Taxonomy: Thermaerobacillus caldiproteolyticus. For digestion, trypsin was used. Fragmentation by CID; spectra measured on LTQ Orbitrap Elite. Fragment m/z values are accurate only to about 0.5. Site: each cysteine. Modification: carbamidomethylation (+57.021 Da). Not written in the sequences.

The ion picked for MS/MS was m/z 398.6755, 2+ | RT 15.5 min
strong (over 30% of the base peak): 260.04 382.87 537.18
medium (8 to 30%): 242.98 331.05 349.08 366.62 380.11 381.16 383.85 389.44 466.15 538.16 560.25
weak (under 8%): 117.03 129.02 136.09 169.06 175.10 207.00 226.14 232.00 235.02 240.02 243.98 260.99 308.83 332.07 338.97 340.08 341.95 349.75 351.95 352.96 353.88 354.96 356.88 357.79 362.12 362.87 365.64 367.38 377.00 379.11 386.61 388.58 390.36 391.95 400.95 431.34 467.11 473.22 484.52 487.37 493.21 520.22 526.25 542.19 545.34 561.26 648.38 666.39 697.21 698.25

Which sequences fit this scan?
1) VCASGM[Oxidation]R [0.99]

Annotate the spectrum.
| m/z | ion |
|---|---|
| 537.18 | y5 |
| 260.04 | b2 |
| 389.44 | precursor-H2O++ |
| 466.15 | y4 |
| 538.16 | y5 M+1 |
| 349.08 | y6++ |
| 242.98 | b2-NH3 |
| 331.05 | b3 |
| 697.21 | y6 |
| 232.00 | a2 |
| 379.11 | y3 |
| 467.11 | y4 M+1 |
| 362.12 | y3-NH3 |
| 698.25 | y6 M+1 |